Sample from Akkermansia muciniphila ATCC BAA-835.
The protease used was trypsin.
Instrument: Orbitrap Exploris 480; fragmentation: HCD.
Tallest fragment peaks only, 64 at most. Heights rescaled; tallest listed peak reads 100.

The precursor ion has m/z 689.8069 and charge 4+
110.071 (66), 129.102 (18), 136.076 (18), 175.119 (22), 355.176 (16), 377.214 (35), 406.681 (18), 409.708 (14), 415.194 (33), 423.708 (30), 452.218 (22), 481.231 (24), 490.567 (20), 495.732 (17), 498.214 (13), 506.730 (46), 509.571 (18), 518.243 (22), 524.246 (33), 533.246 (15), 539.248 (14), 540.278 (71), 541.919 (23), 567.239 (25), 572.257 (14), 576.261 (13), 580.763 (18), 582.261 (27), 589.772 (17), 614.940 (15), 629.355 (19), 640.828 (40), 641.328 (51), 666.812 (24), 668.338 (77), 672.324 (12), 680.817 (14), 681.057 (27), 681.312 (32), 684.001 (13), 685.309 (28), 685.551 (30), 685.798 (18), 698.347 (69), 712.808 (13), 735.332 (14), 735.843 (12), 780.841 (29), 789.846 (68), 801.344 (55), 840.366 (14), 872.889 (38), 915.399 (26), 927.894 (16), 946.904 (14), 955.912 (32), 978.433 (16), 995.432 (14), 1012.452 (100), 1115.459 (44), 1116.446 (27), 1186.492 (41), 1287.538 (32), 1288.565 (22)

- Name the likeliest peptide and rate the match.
  LRKCQNCGSSTPGHTACPNCGTYTTR
Conf.: 0.99

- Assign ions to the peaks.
  1012.452  y9
540.278  y4
698.347  y6
789.846  y15^2
110.071  imm(H)
641.328  y5
506.730  y9^2
1115.459  y10
1186.492  y11
872.889  b17^2
377.214  y3
524.246  b15^3
415.194  b7-NH3^2
1287.538  y12
955.912  y19^2
685.551  parent-NH3^4
423.708  b7^2
780.841  y15-H2O^2
685.309  parent-H2O^4
582.261  b17^3
915.399  y8
666.812  b13^2
452.218  b8^2
175.119  y1
490.567  b14^3
629.355  b5
685.798  parent-NH3^4 M+1
580.763  b11-H2O^2
136.076  imm(Y)
589.772  b11^2
495.732  b9^2
978.433  b19^2
539.248  b10^2
995.432  y9-NH3
946.904  y19-H2O^2
840.366  y16^2
498.214  y9-NH3^2
712.808  y13^2

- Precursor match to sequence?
  The theoretical value, m/z 689.8085, yields a relative error of -2.3 ppm.

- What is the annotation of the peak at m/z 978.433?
  At m/z 978.433: b19^2, corresponding to the first 19 residues (LRKCQNCGSSTPGHTACPN), charge 2+.